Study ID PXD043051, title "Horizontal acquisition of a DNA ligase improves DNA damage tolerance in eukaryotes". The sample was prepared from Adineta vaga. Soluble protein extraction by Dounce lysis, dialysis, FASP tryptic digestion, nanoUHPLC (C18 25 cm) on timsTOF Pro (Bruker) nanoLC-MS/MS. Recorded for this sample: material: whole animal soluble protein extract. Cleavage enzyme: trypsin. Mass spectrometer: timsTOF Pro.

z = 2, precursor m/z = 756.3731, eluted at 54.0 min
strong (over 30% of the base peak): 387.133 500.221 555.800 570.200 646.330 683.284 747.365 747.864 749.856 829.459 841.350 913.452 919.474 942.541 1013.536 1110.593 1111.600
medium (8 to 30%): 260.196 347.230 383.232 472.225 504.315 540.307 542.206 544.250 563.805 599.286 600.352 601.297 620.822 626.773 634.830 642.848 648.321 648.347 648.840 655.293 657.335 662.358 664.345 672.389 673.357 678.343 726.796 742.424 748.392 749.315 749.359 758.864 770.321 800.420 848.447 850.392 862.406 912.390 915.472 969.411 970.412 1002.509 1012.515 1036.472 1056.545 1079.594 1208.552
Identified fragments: 260.196 = y2 +LK, 347.230 = y3 +S, 662.358 = y5 +WE, 913.452 = y7 +NH, 1012.515 = y8 +V, 620.822 = y10 2+ +DL, 387.133 = b3 +C(+39.99)KD, 500.221 = b4 +L, 599.286 = b5 +V, 850.392 = b7 +NH, 1036.472 = b8 +W, 626.773 = b10 2+ +ES, 472.225 = a4, 747.365 = precursor-H2O 2+, 747.864 = precursor-NH3 2+
Sequence: C(+39.99)KDLVNHWESLK
Reliability: 0.75
Neutral mass: 1510.732 Da